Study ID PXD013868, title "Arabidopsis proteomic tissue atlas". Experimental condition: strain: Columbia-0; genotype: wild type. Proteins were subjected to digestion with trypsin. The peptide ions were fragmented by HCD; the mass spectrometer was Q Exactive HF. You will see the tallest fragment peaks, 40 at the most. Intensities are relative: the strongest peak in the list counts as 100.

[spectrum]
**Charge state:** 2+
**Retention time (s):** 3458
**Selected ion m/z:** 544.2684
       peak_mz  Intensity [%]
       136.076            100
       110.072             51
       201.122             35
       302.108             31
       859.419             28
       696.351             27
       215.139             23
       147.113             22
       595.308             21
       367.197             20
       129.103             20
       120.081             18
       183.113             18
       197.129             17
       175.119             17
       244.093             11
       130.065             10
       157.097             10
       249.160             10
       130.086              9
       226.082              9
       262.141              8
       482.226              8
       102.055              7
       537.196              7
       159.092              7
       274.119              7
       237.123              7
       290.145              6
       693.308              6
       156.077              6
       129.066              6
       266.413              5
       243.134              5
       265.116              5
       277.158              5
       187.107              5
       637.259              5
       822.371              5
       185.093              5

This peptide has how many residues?
Residue count: 9.

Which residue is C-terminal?
K = lysine.

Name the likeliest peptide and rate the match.
EVYTLDGYK (prob. 0.99)

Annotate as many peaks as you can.
102.06,a1
129.10,y1-H2O
130.09,y1-NH3
136.08,immonium Y
147.11,y1
197.13,internal TL-H2O
201.12,a2
215.14,internal TL
237.12,internal YT-CO
265.12,internal YT
367.20,y3
482.23,y4
595.31,y5
696.35,y6
859.42,y7

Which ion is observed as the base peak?
Ion: immonium Y. m/z: 136.076. Corresponds to the immonium ion of tyrosine.

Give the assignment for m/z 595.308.
The peak at m/z 595.308 is assigned to y5, which represents the last 5 residues (LDGYK), charge 1+.